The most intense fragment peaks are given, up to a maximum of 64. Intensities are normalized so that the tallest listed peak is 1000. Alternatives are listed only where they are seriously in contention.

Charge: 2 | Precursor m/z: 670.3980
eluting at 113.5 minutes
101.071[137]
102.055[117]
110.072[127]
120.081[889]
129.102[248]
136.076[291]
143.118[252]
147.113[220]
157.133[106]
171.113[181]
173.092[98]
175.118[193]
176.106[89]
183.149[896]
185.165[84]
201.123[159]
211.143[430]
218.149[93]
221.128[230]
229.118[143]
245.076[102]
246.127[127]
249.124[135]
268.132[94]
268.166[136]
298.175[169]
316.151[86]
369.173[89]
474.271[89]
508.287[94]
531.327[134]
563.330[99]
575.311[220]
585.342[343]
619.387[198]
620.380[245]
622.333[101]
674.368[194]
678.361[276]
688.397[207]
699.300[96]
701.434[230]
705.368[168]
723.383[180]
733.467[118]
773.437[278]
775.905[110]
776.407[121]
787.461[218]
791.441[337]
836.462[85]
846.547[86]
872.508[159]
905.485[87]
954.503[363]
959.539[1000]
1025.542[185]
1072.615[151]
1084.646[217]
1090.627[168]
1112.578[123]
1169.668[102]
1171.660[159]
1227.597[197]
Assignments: 102.055 Imm-E | 129.102 y1-H2O+ | 143.118 a2+ | 147.113 y1+ | 171.113 b2+ | 201.123 y2-NH3+ | 218.149 y2+ | 268.166 b3+ | 298.175 int PIS | 585.342 y11++ | 674.368 y6+ | 773.437 y7+ | 872.508 y8+ | 959.539 y9+ | 1072.615 y10+ | 1169.668 y11+
ID: GLPISVVDEVIAK
Estimated confidence: tentative
Close rivals: GLPLSVVDEVIAK [tentative]
Mass alone cannot separate the I and L versions.
Neutral mass: 1338.781 Da
Probably co-isolated: LDSAYLDIAGFR/2 at m/z 670.85, with 175.118 y1+ | 229.118 b2+ | 316.151 b3+ | 563.330 y5+ | 791.441 y7+ | 954.503 y8+ | 1025.542 y9+ | 1112.578 y10+ | 1227.597 y11+

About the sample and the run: Protease for the digest: trypsin. Instrument and fragmentation method: Orbitrap Exploris 480, HCD.